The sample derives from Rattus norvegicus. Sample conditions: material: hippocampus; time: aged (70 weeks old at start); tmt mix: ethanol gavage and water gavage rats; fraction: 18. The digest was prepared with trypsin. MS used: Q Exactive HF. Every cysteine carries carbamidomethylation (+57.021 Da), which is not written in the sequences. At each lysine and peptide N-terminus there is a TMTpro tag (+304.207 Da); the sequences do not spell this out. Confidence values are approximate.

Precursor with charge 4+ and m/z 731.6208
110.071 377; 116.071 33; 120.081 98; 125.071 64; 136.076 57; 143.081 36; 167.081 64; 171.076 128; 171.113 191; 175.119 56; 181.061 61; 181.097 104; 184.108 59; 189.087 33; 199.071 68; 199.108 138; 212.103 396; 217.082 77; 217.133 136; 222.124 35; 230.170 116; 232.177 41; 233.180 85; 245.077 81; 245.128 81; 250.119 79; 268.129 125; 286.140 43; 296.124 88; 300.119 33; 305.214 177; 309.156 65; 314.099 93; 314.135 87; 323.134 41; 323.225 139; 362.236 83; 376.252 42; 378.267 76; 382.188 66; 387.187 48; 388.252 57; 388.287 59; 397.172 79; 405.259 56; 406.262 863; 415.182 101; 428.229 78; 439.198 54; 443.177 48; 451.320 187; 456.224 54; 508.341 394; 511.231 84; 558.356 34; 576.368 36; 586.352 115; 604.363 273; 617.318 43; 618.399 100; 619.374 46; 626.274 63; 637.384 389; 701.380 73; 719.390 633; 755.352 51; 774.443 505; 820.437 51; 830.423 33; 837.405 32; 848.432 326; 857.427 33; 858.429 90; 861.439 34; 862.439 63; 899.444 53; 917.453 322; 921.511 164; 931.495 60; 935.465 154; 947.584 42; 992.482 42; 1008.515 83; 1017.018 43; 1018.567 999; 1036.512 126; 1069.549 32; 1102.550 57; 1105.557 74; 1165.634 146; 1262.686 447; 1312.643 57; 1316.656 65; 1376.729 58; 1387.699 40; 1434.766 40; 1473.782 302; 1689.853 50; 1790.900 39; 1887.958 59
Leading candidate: TPTDESTPTSEPNPFPFHEGK [very high, 99%]
Mods: only the fixed ones
Elemental formula: C118[13C]14H197N27[15N]4O43
Theoretical neutral mass: 2922.4533 Da
Precursor mass error: +0.3 ppm
Intensity explained: 80%
Bonds covered: 18 of 20
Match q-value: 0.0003
Precursor neutral mass: 2922.454 Da
Residues the ladder does not order: P2-T3, S10-E11
Fragment assignments: 110.07 Imm-H; 120.08 Imm-F; 171.08 internal ST-H2O; 171.11 internal PT-CO; 181.10 internal PT-H2O; 184.11 internal PN-CO; 189.09 internal ST; 199.07 internal TD-H2O; 199.11 internal PT; 212.10 internal PN; 217.08 internal TD; 217.13 internal PF-CO; 245.08 internal DE; 245.13 internal PF; 268.13 internal STP-H2O; 286.14 internal STP; 296.12 internal PTD-H2O; 305.21 intact tag; 309.16 internal PNP; 314.14 internal PTD; 378.27 a1; 382.19 internal PFH; 387.19 internal STPT; 406.26 b1; 415.18 internal ESTP; 443.18 internal PTDE; 451.32 y1; 456.22 internal PNPF; 508.34 y2; 511.23 internal PFHE; 576.37 a3; 586.35 b3-H2O; 604.36 b3; 619.37 y3-H2O; 626.27 internal PTSEPN; 637.38 y3; 701.38 b4-H2O; 719.39 b4; 755.35 internal PFPFHE; 774.44 y4; 820.44 a5; 830.42 b5-H2O; 848.43 b5; 917.45 b6-H2O; 921.51 y5; 935.47 b6; 1008.52 a7; 1018.57 y6; 1036.51 b7; 1165.63 y7; 1262.69 y8; 1376.73 y9; 1473.78 y10; 1689.85 y12; 1790.90 y13; 1887.96 y14